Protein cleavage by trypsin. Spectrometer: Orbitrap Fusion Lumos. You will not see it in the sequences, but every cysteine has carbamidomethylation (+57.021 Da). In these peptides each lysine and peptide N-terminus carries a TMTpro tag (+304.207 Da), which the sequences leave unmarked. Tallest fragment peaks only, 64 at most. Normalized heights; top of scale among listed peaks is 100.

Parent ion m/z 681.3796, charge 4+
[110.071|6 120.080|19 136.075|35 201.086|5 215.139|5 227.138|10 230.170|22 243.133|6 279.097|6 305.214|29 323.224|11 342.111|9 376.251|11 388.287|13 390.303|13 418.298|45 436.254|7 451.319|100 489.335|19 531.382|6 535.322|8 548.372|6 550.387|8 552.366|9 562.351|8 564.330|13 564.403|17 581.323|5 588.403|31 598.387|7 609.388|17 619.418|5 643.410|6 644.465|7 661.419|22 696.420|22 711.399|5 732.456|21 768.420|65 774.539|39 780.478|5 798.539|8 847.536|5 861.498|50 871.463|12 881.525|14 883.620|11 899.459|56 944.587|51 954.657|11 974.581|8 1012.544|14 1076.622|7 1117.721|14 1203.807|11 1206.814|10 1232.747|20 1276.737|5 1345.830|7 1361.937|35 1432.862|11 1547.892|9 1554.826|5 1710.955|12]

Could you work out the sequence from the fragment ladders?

Precursor record: m/z 681.3796 | charge 4+ | neutral mass 2721.489 Da.

The y ladder begins at 19.018 (water plus a proton) and is read from the C-terminus:
y1 451.319: +432.301 = K(+304.21)
y2 883.620: +432.301 = K(+304.21)
y3 954.657: +71.037 = A
y4 1117.721: +163.064 = Y
y5 1232.747: +115.026 = D
y6 1345.830: +113.083 = L/I
y7 1432.862: +87.032 = S
y8 1547.892: +115.030 = D
y9 1710.955: +163.063 = Y
MH+ exceeds the last y ion by 1011.54, corresponding to residues left unassigned

The b series is read from the N-terminus and starts from a proton (1.007):
b? 564.330: +563.323 = a gap, perhaps C(+57.02) + V, or M + Q, after taking off the terminal +304.21
b? 711.399: +147.069 = F
b? 768.420: +57.021 = G
b? 899.459: +131.039 = M
b? 1012.544: +113.085 = L/I

So far the sequence reads [563.323]FGMLYDSLDYAKK, with masses in place of the unread parts. L is written for L/I.

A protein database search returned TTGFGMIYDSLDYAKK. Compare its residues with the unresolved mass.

- [+304.2071]-TTG: calculated 563.324, observed 563.323
Peptide mass: 2721.487 Da (calculated).

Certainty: confident, 99%
Peaks accounted for: 451.319 is y1, 883.620 is y2, 954.657 is y3, 1117.721 is y4, 1232.747 is y5, 1345.830 is y6, 1432.862 is y7, 1547.892 is y8, 1710.955 is y9, 564.330 is b3, 711.399 is b4, 768.420 is b5, 899.459 is b6, 1012.544 is b7, 871.463 is a6, 120.080 is immonium F, 136.075 is immonium Y, 305.214 is tag ion